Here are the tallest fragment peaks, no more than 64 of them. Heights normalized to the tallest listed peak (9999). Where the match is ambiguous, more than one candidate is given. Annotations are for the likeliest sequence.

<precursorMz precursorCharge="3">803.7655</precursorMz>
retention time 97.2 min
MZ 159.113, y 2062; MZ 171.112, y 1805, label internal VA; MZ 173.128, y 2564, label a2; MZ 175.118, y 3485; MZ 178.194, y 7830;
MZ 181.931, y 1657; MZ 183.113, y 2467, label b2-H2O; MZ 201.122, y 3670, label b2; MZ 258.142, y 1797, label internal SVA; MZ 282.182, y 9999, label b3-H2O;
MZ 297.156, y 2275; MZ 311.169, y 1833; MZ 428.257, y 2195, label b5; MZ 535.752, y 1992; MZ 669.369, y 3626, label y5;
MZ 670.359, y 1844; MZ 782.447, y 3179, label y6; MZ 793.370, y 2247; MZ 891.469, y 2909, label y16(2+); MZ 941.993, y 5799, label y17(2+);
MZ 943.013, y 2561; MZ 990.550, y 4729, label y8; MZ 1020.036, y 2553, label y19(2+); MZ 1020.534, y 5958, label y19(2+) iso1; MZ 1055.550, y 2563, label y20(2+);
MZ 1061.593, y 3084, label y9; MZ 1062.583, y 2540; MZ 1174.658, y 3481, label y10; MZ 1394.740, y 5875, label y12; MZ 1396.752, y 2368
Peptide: ISVAGVTSSNVGYLAHAIH(+57.02)QVTK
Estimated confidence: 0.70
Next best: none

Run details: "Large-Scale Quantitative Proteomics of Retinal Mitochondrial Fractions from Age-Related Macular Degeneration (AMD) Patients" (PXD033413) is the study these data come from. Sample organism: Homo sapiens. The sample: material: retinal pigment epithelium, organelle-enriched fraction; clinical group: no AMD (Minnesota Grading System stage 1). The protease here was trypsin. The instrument was Orbitrap Fusion Lumos.